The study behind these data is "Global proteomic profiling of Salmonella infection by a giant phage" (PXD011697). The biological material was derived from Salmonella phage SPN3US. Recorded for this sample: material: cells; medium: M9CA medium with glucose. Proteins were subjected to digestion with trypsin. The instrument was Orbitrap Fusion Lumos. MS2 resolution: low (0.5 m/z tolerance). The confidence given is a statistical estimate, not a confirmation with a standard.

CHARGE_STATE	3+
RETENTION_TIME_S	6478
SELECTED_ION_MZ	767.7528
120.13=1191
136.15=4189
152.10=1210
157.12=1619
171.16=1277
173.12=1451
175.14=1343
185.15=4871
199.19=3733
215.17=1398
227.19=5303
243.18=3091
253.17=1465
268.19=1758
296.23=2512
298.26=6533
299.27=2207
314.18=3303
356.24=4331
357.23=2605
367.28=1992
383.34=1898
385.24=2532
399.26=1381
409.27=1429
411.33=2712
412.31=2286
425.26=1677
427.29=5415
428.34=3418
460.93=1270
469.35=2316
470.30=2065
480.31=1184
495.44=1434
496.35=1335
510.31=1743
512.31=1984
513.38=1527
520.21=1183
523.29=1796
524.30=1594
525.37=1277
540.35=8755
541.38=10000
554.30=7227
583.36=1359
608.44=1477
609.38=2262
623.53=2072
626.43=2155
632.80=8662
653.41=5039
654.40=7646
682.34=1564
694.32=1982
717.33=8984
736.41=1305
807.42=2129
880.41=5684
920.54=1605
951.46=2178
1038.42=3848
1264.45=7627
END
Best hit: IALIELITAVPESAYYGT(-h2o)PAAR - leaning, 75%
Observed mass: 2300.237 Da
Peak labels: imm Y 136.15 | a2 or y1-H2O 157.12 | y1 175.14 | b2 185.15 | b3 298.26 | a4 383.34 | b4 411.33 | y5-NH3 480.31 | a5 512.31 | b5 540.35 | y6 554.30 | b12-H2O^2+ 623.53 | y12^2+ 632.80 | b6 653.41 | y13^2+ 682.34 | y7 717.33 | y8 880.41 | b9-H2O 920.54 | y9 951.46 | y10 1038.42 | y12 1264.45